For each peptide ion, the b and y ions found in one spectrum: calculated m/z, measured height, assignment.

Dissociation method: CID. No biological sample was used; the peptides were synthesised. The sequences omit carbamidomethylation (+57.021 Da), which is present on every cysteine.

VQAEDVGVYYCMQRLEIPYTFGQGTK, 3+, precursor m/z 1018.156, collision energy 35
428.214 [0.03] b4
490.262 [0.03] y5
499.751 [0.04] y9^2
543.241 [0.04] b5
556.293 [0.02] y10^2
637.330 [0.02] y6
642.309 [0.06] b6
699.331 [0.04] b7
738.378 [0.03] y7
755.407 [0.04] y13^2
798.399 [0.08] b8
819.436 [0.02] y14^2
850.382 [0.04] b14^2
884.956 [0.05] y15^2
901.441 [0.01] y8
906.924 [0.03] b15^2
961.463 [0.06] b9
964.971 [0.07] y16^2
971.445 [0.17] b16^2
998.494 [0.62] y9
1027.987 [0.02] b17^2
1046.503 [0.21] y17^2
1111.578 [0.14] y10
1124.526 [0.02] b10
1128.035 [0.58] y18^2
1158.045 [0.02] b19^2
1177.569 [0.12] y19^2
1206.080 [0.92] y20^2
1208.569 [0.06] b20^2
1240.621 [0.06] y11
1255.614 [0.20] y21^2
1284.557 [0.01] b11
1313.127 [0.24] y22^2
1353.705 [0.04] y12
1377.649 [0.24] y23^2
1413.167 [1.00] y24^2
1415.597 [0.07] b12
1453.678 [0.02] b25^2
1543.656 [0.01] b13

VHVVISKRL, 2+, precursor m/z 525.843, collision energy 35
237.135 [0.63] b2
288.203 [0.04] y2
308.711 [0.01] y5^2
318.197 [0.04] b6^2
336.203 [0.59] b3
358.245 [0.01] y6^2
407.779 [0.08] y7^2
416.298 [0.05] y3
435.271 [0.14] b4
460.295 [0.33] b8^2
476.309 [0.52] y8^2
503.330 [0.39] y4
548.355 [0.07] b5
616.414 [0.34] y5
635.388 [0.03] b6
715.482 [0.66] y6
814.551 [1.00] y7
919.584 [0.04] b8

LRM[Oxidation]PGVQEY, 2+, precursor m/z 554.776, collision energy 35
182.081 [0.08] y1
257.644 [0.02] b4^2
270.192 [0.05] b2
311.124 [0.06] y2
335.689 [0.01] b6^2
399.718 [0.09] b7^2
417.228 [0.24] b3
439.182 [0.13] y3
464.239 [1.00] b8^2
498.234 [0.03] y8^2
514.281 [0.03] b4
538.251 [0.02] y4
571.302 [0.03] b5
670.370 [0.41] b6
692.325 [0.24] y6
798.429 [0.39] b7
839.360 [0.08] y7
927.472 [0.09] b8

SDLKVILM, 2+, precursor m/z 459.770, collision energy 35
150.058 [0.32] y1
203.066 [0.09] b2
263.142 [0.28] y2
316.150 [0.06] b3
328.703 [0.03] b6^2
358.741 [0.04] y6^2
376.226 [0.06] y3
385.245 [0.20] b7^2
416.254 [0.07] y7^2
444.245 [0.07] b4
475.295 [0.04] y4
543.314 [0.04] b5
603.390 [0.12] y5
656.398 [0.36] b6
716.474 [0.23] y6
769.482 [1.00] b7

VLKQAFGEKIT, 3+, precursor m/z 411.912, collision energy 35
120.066 [0.03] y1
213.160 [0.13] b2
233.150 [0.01] y2
270.679 [0.04] b5^2
274.158 [0.06] y5^2
341.255 [0.03] b3
344.213 [0.22] b6^2
347.692 [0.15] y6^2
361.245 [0.05] y3
372.724 [0.03] b7^2
383.211 [0.01] y7^2
437.245 [0.03] b8^2
447.240 [0.03] y8^2
469.313 [0.02] b4
490.287 [0.05] y4
501.293 [0.05] b9^2
511.287 [1.00] y9^2
540.350 [0.13] b5
547.309 [0.52] y5
557.835 [0.21] b10^2
567.830 [0.42] y10^2
687.419 [0.04] b6
694.377 [0.05] y6

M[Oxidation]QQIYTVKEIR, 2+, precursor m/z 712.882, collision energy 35
276.101 [0.14] b2
288.203 [0.40] y2
322.708 [0.03] y5^2
373.232 [0.01] y6^2
404.160 [0.30] b3
417.246 [0.21] y3
454.764 [0.03] y7^2
504.763 [0.03] b8^2
511.306 [0.08] y8^2
517.244 [0.19] b4
545.341 [0.30] y4
569.284 [0.03] b9^2
575.335 [0.21] y9^2
625.826 [0.08] b10^2
639.364 [0.11] y10^2
644.409 [0.22] y5
745.457 [0.40] y6
781.355 [0.03] b6
880.423 [0.07] b7
908.520 [1.00] y7
1008.518 [0.03] b8
1021.604 [0.48] y8
1137.561 [0.37] b9
1149.663 [0.36] y9
1250.645 [0.12] b10
1277.721 [0.04] y10

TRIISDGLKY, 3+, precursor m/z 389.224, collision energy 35
129.582 [0.19] b2^2
155.592 [0.06] y2^2
182.081 [0.85] y1
186.124 [0.02] b3^2
212.134 [0.02] y3^2
240.644 [0.14] y4^2
242.666 [0.36] b4^2
258.156 [0.11] b2
286.182 [0.40] b5^2
298.158 [0.44] y5^2
310.176 [0.17] y2
341.674 [0.57] y6^2
343.695 [0.49] b6^2
371.240 [1.00] b3
372.206 [0.38] b7^2
398.216 [0.10] y7^2
423.260 [0.15] y3
428.748 [0.04] b8^2
454.758 [0.05] y8^2
480.282 [0.50] y4
484.324 [0.83] b4
492.795 [0.35] b9^2
532.809 [0.08] y9^2
571.356 [0.20] b5
595.309 [0.50] y5
682.341 [0.25] y6
686.383 [0.06] b6
743.405 [0.01] b7
856.489 [0.05] b8

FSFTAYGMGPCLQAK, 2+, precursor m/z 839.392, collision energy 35
346.208 [0.10] y3
459.293 [0.04] y4
481.233 [0.01] y9^2
483.224 [0.07] b4
554.261 [0.10] b5
598.284 [0.03] y11^2
619.323 [0.04] y5
648.807 [0.04] y12^2
716.376 [0.46] y6
717.324 [0.35] b6
722.342 [0.13] y13^2
765.858 [0.03] y14^2
773.397 [1.00] y7
774.346 [0.47] b7
904.438 [0.27] y8
905.386 [0.39] b8
961.459 [0.89] y9
962.408 [0.59] b9
1124.523 [0.70] y10
1195.560 [0.17] y11
1219.491 [0.02] b11
1296.608 [0.05] y12
1332.575 [0.10] b12
1443.676 [0.03] y13
1460.634 [0.14] b13
1531.671 [0.10] b14

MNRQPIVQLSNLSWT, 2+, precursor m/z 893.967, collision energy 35
306.145 [0.03] y2
393.177 [0.04] y3
402.192 [0.07] b3
484.261 [0.02] b8^2
506.261 [0.03] y4
530.250 [0.23] b4
540.803 [0.02] b9^2
584.319 [0.01] b10^2
620.304 [0.05] y5
627.303 [0.04] b5
641.340 [0.07] b11^2
697.882 [0.19] b12^2
707.336 [0.15] y6
740.387 [0.47] b6
741.398 [0.25] b13^2
771.425 [0.07] y13^2
820.420 [0.35] y7
828.447 [0.07] y14^2
834.438 [1.00] b14^2
839.456 [0.75] b7
948.479 [0.40] y8
967.514 [0.35] b8
1047.547 [0.23] y9
1080.598 [0.49] b9
1167.630 [0.17] b10
1257.684 [0.26] y11
1281.673 [0.14] b11
1385.742 [0.05] y12
1394.757 [0.37] b12
1481.789 [0.19] b13
1541.844 [0.02] y13